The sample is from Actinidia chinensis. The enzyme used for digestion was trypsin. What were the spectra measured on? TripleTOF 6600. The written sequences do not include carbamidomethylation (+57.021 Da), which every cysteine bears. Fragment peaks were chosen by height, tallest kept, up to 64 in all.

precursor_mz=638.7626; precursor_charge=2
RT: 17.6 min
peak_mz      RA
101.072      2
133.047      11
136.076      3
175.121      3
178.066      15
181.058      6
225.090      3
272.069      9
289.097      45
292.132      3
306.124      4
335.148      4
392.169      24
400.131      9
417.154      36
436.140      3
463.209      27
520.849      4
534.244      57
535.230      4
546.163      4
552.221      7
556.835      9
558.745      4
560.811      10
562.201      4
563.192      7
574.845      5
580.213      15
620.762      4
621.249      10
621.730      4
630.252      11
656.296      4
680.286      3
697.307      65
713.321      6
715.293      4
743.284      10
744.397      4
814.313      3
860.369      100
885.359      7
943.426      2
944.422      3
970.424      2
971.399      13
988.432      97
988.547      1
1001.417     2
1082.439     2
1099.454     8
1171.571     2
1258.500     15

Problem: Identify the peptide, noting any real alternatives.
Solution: CQQYYAAGCR (prob. 0.99)

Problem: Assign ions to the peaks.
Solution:
101.072: imm. Q
136.076: imm. Y
175.121: y1
272.069: b2-NH3
289.097: b2
335.148: y2
392.169: y3
400.131: b3-NH3
417.154: b3
463.209: y4
534.244: y5
552.221: a4
558.745: y9^2
562.201: b4-H2O
563.192: b4-NH3
580.213: b4
630.252: precursor-NH3^2
680.286: y6-NH3
697.307: y6
743.284: b5
814.313: b6
860.369: y7
885.359: b7
971.399: y8-NH3
988.432: y8
1099.454: y9-NH3

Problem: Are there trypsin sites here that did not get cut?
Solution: None.

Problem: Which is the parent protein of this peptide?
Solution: Fructose-bisphosphate aldolase (CEY00_Acc16917, A0A2R6PXL7), residues 130 to 139 (other genes whose proteins hold it: 1).

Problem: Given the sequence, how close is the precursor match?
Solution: The computed m/z is 638.7635; the error is therefore -1.4 ppm.

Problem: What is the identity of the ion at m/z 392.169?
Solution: m/z 392.169 is labelled y3, which refers to the last 3 residues (GCR), charge 1+.